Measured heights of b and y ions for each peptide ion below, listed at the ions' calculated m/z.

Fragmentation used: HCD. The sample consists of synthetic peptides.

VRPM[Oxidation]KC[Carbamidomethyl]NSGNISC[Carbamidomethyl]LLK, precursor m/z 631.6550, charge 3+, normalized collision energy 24
```text
620.344   100 y5
147.113   75 y1
256.177   75 b2
817.384   75 b14²⁺
260.197   50 y2
733.428   50 y6
760.842   50 b13²⁺
819.394   50 y14²⁺
873.926   50 b15²⁺
904.492   50 y8
495.236   25 b8²⁺
580.769   25 b10²⁺
637.311   25 b11²⁺
847.471   25 y7
991.524   25 y9
```

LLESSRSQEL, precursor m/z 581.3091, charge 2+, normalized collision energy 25
```text
935.443   100 y8
227.175   54 b2
806.400   36 y7
515.762   21 b9²⁺
901.474   12 b8
356.218   11 b3
1048.527   11 y9
719.368   10 y6
524.767   6 y9²⁺
1030.516   6 b9
132.102   5 y1
468.225   5 y8²⁺
261.145   4 y2
451.241   4 b8²⁺
632.336   3 y5
686.383   3 b6
443.250   2 b4
476.235   2 y4
773.415   2 b7
```

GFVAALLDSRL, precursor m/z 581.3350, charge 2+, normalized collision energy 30
```text
858.504   100 y8
787.467   84 y7
603.346   68 y5
716.430   67 y6
304.166   59 b3
205.097   54 b2
490.262   46 y4
375.235   45 y3
446.240   20 b5
957.573   18 y9
559.324   12 b6
132.102   9 y1
375.203   6 b4
288.203   3 y2
1030.568   3 b10
358.719   2 y6²⁺
```

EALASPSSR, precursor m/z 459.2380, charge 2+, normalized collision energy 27
```text
533.268   100 y5
446.236   93 y4
604.305   88 y6
201.087   33 b2
717.389   33 y7
314.171   13 b3
223.622   11 y4²⁺
267.138   7 y5²⁺
349.183   4 y3
359.198   4 y7²⁺
385.208   3 b4
175.119   2 y1
788.426   2 y8
```

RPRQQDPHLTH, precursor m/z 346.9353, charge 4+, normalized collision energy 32
```text
391.207   100 b6²⁺
156.077   89 y1
254.137   62 y4²⁺
257.124   55 y2
302.664   40 y5²⁺
370.208   31 y3
507.267   24 y4
333.693   17 b5²⁺
269.664   13 b4²⁺
254.161   11 b2
538.321   9 b4
508.263   7 b8²⁺
205.635   6 b3²⁺
410.262   6 b3
439.733   4 b7²⁺
129.066   3 y2²⁺
```

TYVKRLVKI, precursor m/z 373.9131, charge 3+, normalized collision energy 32
```text
428.311   100 y7²⁺
756.545   75 y6
132.102   55 y1
260.197   52 y2
265.118   39 b2
509.842   39 y8²⁺
378.776   32 y6²⁺
628.450   32 y5
494.819   20 b8²⁺
855.614   20 y7
860.535   9 b7
430.771   7 b7²⁺
648.383   7 b5
761.467   7 b6
314.729   5 y5²⁺
324.695   2 b5²⁺
359.265   2 y3
```

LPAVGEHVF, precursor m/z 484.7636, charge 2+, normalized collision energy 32
```text
428.222   100 y8²⁺
758.383   62 y7
166.086   49 y1
687.346   49 y6
588.278   35 y5
855.436   29 y8
211.144   25 b2
402.214   24 y3
704.373   21 b7
352.690   19 b7²⁺
265.155   16 y2
282.181   15 b3
567.314   8 b6
803.441   5 b8
531.256   3 y4
```

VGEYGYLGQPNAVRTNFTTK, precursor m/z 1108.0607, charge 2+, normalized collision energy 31
```text
1248.670   100 y11
1433.750   52 y13
1546.834   19 y14
286.140   18 b3
669.288   13 b6
867.468   13 y7
965.495   13 y17²⁺
248.160   10 y2
349.208   10 y3
506.225   10 b5
966.537   10 y8
1376.728   10 y12
967.452   8 b9
782.372   6 b7
883.963   6 y16²⁺
1037.574   6 y9
147.113   5 y1
496.277   5 y4
624.838   5 y11²⁺
711.367   5 y6
717.378   5 y13²⁺
773.920   5 y14²⁺
855.452   5 y15²⁺
1058.526   5 y19²⁺
1766.918   5 y16
157.097   3 b2
449.203   3 b4
610.320   3 y5
839.393   3 b8
1030.016   3 y18²⁺
1151.617   3 y10
1504.754   3 b14
1709.897   3 y15
984.484   2 b18²⁺
1719.845   2 b16
```

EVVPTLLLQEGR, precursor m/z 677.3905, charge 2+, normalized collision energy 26
```text
1026.594   100 y9
513.801   92 y9²⁺
229.118   44 b2
563.335   19 y10²⁺
715.410   17 y6
602.326   15 y5
328.187   12 b3
828.494   11 y7
489.242   8 y4
929.541   7 y8
1125.663   7 y10
232.140   3 y2
361.183   3 y3
```

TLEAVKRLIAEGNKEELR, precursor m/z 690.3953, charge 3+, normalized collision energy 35
```text
928.023   100 y16²⁺
863.502   50 y15²⁺
215.139   35 b2
288.203   24 y2
827.984   19 y14²⁺
175.119   18 y1
778.449   17 y13²⁺
1045.527   14 y9
845.448   13 y7
546.288   11 y4
344.182   9 b3
417.246   8 y3
974.490   7 y8
714.402   6 y12²⁺
984.565   6 y17²⁺
415.219   5 b4
674.383   5 y5
423.227   4 y7²⁺
523.267   4 y9²⁺
788.426   3 y6
1158.611   3 y10
1271.695   3 y11
337.695   2 y5²⁺
399.745   2 b7²⁺
826.970   2 b15²⁺
891.491   2 b16²⁺
1024.651   2 b9
1095.688   2 b10
1224.731   2 b11
456.287   1 b8²⁺
```

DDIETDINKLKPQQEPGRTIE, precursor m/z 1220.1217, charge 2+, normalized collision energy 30
```text
1154.580   100 y10
875.994   50 y15²⁺
1105.095   46 y19²⁺
672.367   42 y6
1157.568   29 b10
1162.608   29 y20²⁺
1146.595   21 b20²⁺
1282.675   21 y11
1285.663   21 b11
689.262   17 b6
984.031   17 y17²⁺
344.145   8 b3
473.188   8 b4
802.346   8 b7
819.452   8 y14²⁺
933.508   8 y16²⁺
1039.529   8 b18²⁺
1048.553   8 y18²⁺
1395.759   8 y12
574.235   4 b5
762.431   4 y13²⁺
801.410   4 y7
```

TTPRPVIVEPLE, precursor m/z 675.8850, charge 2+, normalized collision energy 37
```text
993.573   100 b9
358.197   60 y3
261.145   37 y2
765.462   33 b7
864.530   26 b8
148.060   16 y1
456.257   12 b4
203.103   11 b2
652.378   10 b6
1148.667   9 y10
383.235   2 b7²⁺
432.769   2 b8²⁺
1203.710   2 b11
487.240   1 y4
497.290   1 b9²⁺
```

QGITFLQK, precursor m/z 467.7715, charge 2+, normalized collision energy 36
```text
147.113   100 y1
388.255   100 y3
636.372   95 y5
275.171   82 y2
535.324   79 y4
186.087   35 b2
299.171   19 b3
749.456   11 y6
806.477   11 y7
547.287   4 b5
660.372   4 b6
788.430   4 b7
268.166   2 y4²⁺
318.689   2 y5²⁺
400.219   2 b4
```